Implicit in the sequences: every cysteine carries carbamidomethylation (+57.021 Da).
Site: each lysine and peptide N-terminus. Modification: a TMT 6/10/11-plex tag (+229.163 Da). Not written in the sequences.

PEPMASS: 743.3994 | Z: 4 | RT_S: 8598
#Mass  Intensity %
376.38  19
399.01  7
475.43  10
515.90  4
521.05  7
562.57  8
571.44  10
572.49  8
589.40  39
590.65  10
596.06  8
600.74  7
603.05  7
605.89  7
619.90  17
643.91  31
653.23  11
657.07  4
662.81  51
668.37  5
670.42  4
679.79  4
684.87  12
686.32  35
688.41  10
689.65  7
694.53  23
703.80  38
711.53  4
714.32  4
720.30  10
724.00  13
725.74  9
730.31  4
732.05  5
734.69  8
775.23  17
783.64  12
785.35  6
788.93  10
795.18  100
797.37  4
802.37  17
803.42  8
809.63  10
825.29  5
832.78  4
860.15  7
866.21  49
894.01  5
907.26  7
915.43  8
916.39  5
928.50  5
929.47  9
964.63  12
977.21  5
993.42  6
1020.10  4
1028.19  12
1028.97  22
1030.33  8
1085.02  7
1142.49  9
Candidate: SHDVQPFTYTPDPAAAGALNVNVK (confident, 99%)
PTMs: only the fixed ones; Elemental formula: C128[13C]8H210N32[15N]2O40; Matched intensity: 29%; Observed mass: 2969.568 Da
Fragment matches: {"y1": 376.38, "y2": 475.43, "b8^2 or y3-18": 571.44, "y3": 589.40, "b9^2": 653.23, "b4": 668.37, "y4-18": 670.42, "y4": 688.41, "b10^2": 703.80, "y14^2": 783.64, "y5": 802.37, "y5 isotope": 803.42, "b12^2": 809.63, "b16^2": 964.63, "b18^2": 1028.97, "b19^2": 1085.02, "b20^2": 1142.49}

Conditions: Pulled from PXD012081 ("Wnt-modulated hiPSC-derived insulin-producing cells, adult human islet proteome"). Origin (species): Homo sapiens. Experimental condition: run type: fraction series; material: hiPSC-derived pancreatic endocrine cells and adult pancreatic islets (mixed in TMT pool); extract: basic pH reversed-phase peptide fraction. The peptides result from digestion with trypsin. Fragmentation by CID; spectra measured on Orbitrap Fusion. Fragments were measured at unit resolution, so match them within 0.5 m/z.